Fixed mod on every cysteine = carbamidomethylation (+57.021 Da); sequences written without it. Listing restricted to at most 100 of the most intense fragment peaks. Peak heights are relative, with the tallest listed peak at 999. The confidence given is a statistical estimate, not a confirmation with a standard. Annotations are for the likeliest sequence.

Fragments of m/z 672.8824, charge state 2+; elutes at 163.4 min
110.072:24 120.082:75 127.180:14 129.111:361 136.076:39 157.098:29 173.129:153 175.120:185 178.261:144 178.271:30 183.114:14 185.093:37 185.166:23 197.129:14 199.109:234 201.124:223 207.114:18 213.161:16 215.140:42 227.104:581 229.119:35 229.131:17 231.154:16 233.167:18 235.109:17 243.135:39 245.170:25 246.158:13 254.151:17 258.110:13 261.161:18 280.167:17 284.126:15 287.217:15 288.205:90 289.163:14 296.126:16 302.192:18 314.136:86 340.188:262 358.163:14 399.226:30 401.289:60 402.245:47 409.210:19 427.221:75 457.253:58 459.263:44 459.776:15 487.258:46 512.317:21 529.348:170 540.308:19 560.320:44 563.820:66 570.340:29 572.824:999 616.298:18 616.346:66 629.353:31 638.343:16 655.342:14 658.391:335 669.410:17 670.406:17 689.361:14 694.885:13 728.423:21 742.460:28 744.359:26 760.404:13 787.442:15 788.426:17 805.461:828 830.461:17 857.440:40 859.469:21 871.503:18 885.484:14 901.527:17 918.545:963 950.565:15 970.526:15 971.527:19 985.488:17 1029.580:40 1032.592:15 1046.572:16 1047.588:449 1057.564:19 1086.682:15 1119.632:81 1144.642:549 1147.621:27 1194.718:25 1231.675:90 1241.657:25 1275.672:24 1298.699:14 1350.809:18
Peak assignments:
175.120	y1
288.205	y2
401.289	y3
529.348	y4
658.391	y5
805.461	y6
918.545	y7
459.776	y7^2
1047.588	y8
1144.642	y9
572.824	y9^2
1231.675	y10
616.346	y10^2
201.124	b2
427.221	b4
540.308	b5
1057.564	b9
512.317	y4-NH3
901.527	y7-NH3
1029.580	y8-H2O
563.820	y9-H2O^2
183.114	b2-H2O
280.167	b3-H2O
409.210	b4-H2O
173.129	a2
399.226	a4
157.098	SP-CO internal
185.093	SP internal
199.109	PE-CO internal
215.140	EL-CO internal
227.104	PE internal
233.167	LF-CO internal
243.135	EL internal
258.110	EQ internal
261.161	LF internal
296.126	SPE-H2O internal
314.136	SPE internal
340.188	PEL internal
487.258	PELF internal
616.298	PELFE internal
744.359	PELFEQ internal
120.082	F immonium
Best match: ISPELFEQLIR
Probability correct: 99%
Alternative assignments: -
Chemical formula: C62H101N15O18 | Theoretical neutral mass: 1343.7449 Da | Precursor mass error: +4.0 ppm | Intensity explained: 80% | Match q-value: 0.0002 | Source protein: Carbamoyltransferase protein (RHE_PD00268, Q8KIP0) | Residues: 612-622 | Taxon: Rhizobium etli | Precursor neutral mass: 1343.750 Da

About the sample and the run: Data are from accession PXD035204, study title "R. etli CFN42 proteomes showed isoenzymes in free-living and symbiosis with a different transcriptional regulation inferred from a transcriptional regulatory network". Species: Rhizobium etli CFN 42. Digestion of the proteins employed trypsin. Instrument = LTQ; fragmentation = HCD.